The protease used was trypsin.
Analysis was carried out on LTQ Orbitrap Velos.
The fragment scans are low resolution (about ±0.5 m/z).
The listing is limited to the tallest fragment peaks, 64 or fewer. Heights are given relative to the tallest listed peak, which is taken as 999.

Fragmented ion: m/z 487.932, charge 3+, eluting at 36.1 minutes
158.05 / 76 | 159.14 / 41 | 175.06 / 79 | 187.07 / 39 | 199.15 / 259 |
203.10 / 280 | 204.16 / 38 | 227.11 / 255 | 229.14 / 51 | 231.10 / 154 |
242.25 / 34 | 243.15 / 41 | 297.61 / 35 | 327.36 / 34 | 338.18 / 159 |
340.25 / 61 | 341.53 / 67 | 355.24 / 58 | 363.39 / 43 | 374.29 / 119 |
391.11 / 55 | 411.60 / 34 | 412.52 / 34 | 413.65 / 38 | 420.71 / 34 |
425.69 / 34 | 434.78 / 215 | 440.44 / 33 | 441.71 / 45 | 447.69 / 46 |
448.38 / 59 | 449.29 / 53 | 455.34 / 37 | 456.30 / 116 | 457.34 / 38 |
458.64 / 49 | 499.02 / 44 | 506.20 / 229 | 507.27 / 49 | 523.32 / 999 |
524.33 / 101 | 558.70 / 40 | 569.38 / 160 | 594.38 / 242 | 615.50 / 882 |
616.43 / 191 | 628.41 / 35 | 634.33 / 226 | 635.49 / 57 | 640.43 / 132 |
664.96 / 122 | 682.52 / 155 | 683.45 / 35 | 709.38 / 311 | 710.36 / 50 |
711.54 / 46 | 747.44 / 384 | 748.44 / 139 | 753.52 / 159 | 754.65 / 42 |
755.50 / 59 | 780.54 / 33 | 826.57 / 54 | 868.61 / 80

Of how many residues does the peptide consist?
13 residues long.

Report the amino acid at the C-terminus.
Residue: arginine (R).

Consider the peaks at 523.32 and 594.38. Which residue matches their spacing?
The spacing comes out at 71.06. That corresponds to alanine (A), residue mass 71.04.

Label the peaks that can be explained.
338.18 y2+ | 523.32 y4+ | 594.38 y5+ | 709.38 y6+ | 355.24 y6++ | 780.54 y7+ | 440.44 b4+ | 569.38 b5+ | 682.52 b6+ | 753.52 b7+ | 868.61 b8+ | 434.78 b8++ | 499.02 b10++ | 506.20 y4-NH3+ | 507.27 y4-NH3+ isotope | 524.33 y4+ isotope | 683.45 b6+ isotope | 710.36 y6+ isotope | 754.65 b7+ isotope

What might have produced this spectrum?
IARVELADAGQYR
Reliability: very high, 99%

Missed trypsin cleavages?
The number of missed sites is 1: after R3.

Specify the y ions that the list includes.
y2, y4, y5, y6 and y7.

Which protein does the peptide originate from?
Heparan sulfate proteoglycan 2 (HSPG2, A0AC11C1J8), residues 3569 to 3581; number of other genes with the same peptide: 1.